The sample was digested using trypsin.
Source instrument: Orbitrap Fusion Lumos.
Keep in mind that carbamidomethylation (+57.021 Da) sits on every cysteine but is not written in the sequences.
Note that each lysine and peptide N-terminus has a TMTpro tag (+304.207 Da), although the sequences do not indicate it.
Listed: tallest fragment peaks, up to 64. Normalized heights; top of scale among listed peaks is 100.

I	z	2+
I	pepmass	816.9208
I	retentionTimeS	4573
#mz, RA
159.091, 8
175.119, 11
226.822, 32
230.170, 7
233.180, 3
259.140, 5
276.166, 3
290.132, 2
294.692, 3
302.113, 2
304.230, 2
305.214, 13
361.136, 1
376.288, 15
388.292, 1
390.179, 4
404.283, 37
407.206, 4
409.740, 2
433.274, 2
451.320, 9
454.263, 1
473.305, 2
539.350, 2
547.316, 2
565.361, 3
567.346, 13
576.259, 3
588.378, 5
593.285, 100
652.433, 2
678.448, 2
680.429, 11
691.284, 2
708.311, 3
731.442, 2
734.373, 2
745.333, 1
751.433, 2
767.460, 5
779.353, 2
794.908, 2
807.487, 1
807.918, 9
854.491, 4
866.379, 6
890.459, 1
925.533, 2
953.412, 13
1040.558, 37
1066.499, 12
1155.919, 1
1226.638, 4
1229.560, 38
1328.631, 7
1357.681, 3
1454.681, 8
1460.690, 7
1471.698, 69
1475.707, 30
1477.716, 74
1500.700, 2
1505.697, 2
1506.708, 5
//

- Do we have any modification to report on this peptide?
  No, none to report.

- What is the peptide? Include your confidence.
  VYLSSADWMTR
Conf.: almost certain, 99%

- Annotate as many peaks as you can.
  159.09 = imm(W) | 175.12 = y1 | 259.14 = y2-NH3 | 276.17 = y2 | 302.11 = internal DW | 305.21 = intact tag | 361.14 = internal SSAD | 376.29 = a1 | 390.18 = y6++ | 404.28 = b1 | 407.21 = y3 | 539.35 = a2 | 567.35 = b2 | 576.26 = y4-NH3 | 593.29 = y4 | 652.43 = a3 | 680.43 = b3 | 691.28 = y5-NH3 | 708.31 = y5 | 767.46 = b4 | 779.35 = y6 | 807.92 = precursor-H2O++ | 854.49 = b5 | 866.38 = y7 | 925.53 = b6 | 953.41 = y8 | 1040.56 = b7 | 1066.50 = y9 | 1226.64 = b8 | 1229.56 = y10 | 1357.68 = b9

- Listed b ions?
  b1, b2, b3, b4, b5, b6, b7, b8 and b9.

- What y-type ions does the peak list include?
  y1, y2, y3, y4, y5, y6, y7, y8, y9 and y10.

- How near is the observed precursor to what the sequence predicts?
  Theoretical m/z 816.9224; mass error -1.9 ppm.

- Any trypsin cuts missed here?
  No, none.